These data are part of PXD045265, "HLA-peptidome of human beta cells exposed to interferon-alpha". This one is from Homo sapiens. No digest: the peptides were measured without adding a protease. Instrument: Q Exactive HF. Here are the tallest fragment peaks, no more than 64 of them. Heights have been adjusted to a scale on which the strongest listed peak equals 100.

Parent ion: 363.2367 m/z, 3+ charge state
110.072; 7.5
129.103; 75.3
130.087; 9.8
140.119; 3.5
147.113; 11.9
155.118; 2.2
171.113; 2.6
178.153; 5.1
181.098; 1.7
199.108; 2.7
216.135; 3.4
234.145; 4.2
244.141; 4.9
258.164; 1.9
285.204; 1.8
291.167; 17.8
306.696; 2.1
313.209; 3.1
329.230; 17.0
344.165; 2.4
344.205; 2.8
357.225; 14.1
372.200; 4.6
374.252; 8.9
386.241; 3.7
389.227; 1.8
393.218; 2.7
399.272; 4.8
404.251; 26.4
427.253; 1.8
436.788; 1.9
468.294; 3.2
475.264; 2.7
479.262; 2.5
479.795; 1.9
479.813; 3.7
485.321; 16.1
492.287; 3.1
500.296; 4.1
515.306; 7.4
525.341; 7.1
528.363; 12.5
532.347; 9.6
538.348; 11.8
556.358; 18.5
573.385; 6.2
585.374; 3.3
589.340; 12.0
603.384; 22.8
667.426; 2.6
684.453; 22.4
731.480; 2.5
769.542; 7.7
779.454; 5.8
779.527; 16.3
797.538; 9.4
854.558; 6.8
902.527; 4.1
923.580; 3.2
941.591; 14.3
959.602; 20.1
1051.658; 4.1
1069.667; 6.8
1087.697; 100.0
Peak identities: y1 147.113, y2 234.145, y3 291.167, y4 404.251, y5 532.347, y6 603.384, y7 731.480, b3 357.225, b4 485.321, b5 556.358, b6 684.453, b7 797.538, b7^2 399.272, b8 854.558, b9 941.591, y1-H2O 129.103, y1-NH3 130.087, y2-H2O 216.135, y4-H2O 386.241, y5-NH3^2 258.164, y6-H2O 585.374, b4-NH3 468.294, b5-H2O 538.348, b6-NH3 667.426, b7-H2O 779.527, b9-H2O 923.580, a3 329.230, a5 528.363, a7 769.542, p 1087.697, int(LG) 171.113
Proposed peptide: RTVKAKLGSK (0.99)
Calculated mass: 1086.6873 Da; Precursor mass error: +0.9 ppm; Bond coverage: 7 of 9; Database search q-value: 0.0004; From protein: DNA methyltransferase 1-associated protein 1 (DMAP1, Q9NPF5); Location: 81-90; Organism: Homo sapiens; Neutral mass: 1086.688 Da
Likely co-fragmented peptide: RSQKPVM(+15.99)VK [z=3] - b2 244.141, b3 372.200, y3 393.218, y4 492.287, b4 500.296, y5 589.340